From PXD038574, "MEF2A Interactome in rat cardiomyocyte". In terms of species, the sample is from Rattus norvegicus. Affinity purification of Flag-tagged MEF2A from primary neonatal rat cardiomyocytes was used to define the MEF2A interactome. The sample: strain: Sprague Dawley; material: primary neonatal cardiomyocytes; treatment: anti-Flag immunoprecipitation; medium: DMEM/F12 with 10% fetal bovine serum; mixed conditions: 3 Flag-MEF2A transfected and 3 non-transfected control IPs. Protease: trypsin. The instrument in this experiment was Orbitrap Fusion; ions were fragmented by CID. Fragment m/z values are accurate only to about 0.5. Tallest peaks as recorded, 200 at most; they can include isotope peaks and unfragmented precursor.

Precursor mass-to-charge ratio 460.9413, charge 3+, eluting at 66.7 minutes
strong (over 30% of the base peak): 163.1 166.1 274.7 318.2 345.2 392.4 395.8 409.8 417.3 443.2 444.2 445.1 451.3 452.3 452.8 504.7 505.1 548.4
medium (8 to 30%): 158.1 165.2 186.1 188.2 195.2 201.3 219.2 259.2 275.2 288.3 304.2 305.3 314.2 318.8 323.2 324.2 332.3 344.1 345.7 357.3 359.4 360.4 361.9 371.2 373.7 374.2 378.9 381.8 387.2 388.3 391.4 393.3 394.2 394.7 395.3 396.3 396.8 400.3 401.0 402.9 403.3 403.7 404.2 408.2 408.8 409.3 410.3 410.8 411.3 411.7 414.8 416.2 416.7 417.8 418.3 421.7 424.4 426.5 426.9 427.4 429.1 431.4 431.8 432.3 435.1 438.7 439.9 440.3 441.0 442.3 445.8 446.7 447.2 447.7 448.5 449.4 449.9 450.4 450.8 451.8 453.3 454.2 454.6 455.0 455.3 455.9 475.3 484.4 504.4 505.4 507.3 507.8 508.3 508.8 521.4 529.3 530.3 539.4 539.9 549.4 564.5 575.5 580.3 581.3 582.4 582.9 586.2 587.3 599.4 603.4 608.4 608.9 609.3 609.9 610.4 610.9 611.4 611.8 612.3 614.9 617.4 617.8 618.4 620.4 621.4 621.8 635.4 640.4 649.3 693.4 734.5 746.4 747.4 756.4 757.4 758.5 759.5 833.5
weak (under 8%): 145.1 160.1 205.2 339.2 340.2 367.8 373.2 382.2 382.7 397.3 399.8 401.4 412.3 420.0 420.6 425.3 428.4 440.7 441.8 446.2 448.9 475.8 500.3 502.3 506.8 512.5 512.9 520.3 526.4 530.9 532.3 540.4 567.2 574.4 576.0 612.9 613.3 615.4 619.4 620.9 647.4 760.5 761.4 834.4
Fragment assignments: 274.7: y2++ or b2++; 367.8: y4++; 392.4: a1; 417.3: b5++ or y5++; 451.3: y1; 548.4: y2 or b2; 635.4: y3; 647.4: b3; 734.5: y4; 746.4: b4; 747.4: b4 isotope; 833.5: b5 or y5
Match: [+304.2054]-DQVVSPK[+304.2054] (prob. 60%); alternatively [+304.2054]-SLGVGDPK[+304.2054] (prob. 10%)
More than one sequence is compatible with the scan.
Neutral mass: 1379.802 Da